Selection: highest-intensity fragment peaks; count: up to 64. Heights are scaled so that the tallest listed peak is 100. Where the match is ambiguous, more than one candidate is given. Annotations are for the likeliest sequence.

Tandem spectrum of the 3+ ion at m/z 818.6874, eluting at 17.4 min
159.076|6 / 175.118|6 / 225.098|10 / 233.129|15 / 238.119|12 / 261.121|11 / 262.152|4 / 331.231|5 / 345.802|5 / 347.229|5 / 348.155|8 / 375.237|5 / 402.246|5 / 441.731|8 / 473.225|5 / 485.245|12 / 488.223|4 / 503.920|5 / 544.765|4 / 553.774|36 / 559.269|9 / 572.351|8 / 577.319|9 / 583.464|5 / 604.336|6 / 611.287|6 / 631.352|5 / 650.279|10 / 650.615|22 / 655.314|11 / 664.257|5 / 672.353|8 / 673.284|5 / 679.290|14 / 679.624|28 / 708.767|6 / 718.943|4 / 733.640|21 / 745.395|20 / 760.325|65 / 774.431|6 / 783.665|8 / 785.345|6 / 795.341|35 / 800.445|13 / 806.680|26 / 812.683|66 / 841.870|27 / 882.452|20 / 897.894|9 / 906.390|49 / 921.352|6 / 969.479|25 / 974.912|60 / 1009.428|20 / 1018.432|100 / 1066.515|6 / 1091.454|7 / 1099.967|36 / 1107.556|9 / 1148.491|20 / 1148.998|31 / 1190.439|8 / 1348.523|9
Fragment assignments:
  175.12 y1
  262.15 y2
  375.24 y3
  631.35 y5
  745.40 y6
  882.45 y7
  441.73 y7++
  969.48 y8
  485.25 y8++
  553.77 y9++
  611.29 y10++
  841.87 y14++
  906.39 y15++
  974.91 y16++
  1018.43 y17++
  1099.97 y18++
  1148.49 y19++
  159.08 b2
  1348.52 b12
  544.77 y9-H2O++
  1009.43 y17-H2O++
  1091.45 y18-NH3++
  238.12 b3-H2O
  812.68 precursor-H2O+++
  225.10 int(SH)
  233.13 int(PY-CO)
  261.12 int(PY)
  348.16 int(SPY)
  1149.00 y19++ isotope
Best hit: ASPYSHENEMSDHSHNQQISR
Match confidence: uncertain
Not ruled out: ASPYSHENEMSDHSHNQQLSR (uncertain)
Mass alone cannot separate the I and L versions.

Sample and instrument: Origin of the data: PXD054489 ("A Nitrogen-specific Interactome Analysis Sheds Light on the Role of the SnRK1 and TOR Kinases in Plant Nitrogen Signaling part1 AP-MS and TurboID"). The sample derives from Arabidopsis thaliana. Conditions of this sample: strain: PSB-D cell culture; material: cell suspension culture cells. Digestion protease: trypsin. The spectra were recorded on Q Exactive.